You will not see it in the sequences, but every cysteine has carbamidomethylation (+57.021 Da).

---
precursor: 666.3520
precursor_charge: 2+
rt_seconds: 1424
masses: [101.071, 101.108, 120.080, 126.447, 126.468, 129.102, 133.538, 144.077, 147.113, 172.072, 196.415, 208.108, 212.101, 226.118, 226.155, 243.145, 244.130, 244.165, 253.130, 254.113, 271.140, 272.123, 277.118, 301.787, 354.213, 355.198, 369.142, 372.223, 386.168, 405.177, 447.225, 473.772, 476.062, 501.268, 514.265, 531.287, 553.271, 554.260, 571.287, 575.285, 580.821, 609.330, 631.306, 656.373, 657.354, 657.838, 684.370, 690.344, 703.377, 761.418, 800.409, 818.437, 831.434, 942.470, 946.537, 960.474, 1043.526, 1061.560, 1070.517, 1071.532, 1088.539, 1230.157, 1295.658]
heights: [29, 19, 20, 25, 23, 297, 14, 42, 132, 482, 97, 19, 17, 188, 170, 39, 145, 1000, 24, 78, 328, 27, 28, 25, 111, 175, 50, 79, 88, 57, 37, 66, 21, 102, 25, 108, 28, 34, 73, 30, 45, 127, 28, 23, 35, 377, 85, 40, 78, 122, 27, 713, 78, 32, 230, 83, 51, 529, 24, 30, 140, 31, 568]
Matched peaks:
* 147.113 = y1 +K
* 244.165 = y2 +P
* 372.223 = y3 +Q
* 501.268 = y4 +E
* 761.418 = y6 +IF
* 818.437 = y7 +G
* 946.537 = y8 +K
* 473.772 = y8^2
* 1061.560 = y9 +D
* 531.287 = y9^2
* 580.821 = y10^2 +V
* 609.330 = y11^2 +G
* 172.072 = b2 +NG
* 271.140 = b3 +V
* 386.168 = b4 +D
* 514.265 = b5 +K
* 571.287 = b6 +G
* 684.370 = b7 +I
* 831.434 = b8 +F
* 960.474 = b9 +E
* 1088.539 = b10 +Q
* 129.102 = y1-H2O
* 226.155 = y2-H2O
* 354.213 = y3-H2O
* 355.198 = y3-NH3
* 631.306 = y5-NH3
* 253.130 = b3-H2O
* 254.113 = b3-NH3
* 369.142 = b4-NH3
* 553.271 = b6-H2O
* 554.260 = b6-NH3
* 942.470 = b9-H2O
* 1070.517 = b10-H2O
* 144.077 = a2
* 243.145 = a3
* 656.373 = a7
* 657.354 = parent-H2O^2
* 657.838 = parent-NH3^2
* 226.118 = internal-QP
* 244.130 = internal-DK
* 272.123 = internal-GVD
* 277.118 = internal-FE
* 405.177 = internal-FEQ
* 447.225 = internal-GIFE
* 101.071 = imm Q
* 101.108 = imm K
* 120.080 = imm F
Best match: NGVDKGIFEQPK, probability 99%
Precursor error: +1.0 ppm
Share of listed intensity explained: 86%
Backbone bonds with an ion: 11 of 11
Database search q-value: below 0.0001
Species: Sordaria macrospora

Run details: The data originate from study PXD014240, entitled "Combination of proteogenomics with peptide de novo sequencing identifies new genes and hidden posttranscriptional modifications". Biological source: Sordaria macrospora. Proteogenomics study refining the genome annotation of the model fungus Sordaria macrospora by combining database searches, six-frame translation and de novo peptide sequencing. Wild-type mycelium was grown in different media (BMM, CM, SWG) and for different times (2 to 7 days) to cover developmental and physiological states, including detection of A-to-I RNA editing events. Recorded for this sample: strain: R19027 (wild type); genotype: wild type; genome: PRJNA391581; material: mycelium; time: 7 days; medium: BMM liquid medium; method: trypsin digestion, pH 8. Proteins were cut into peptides with trypsin.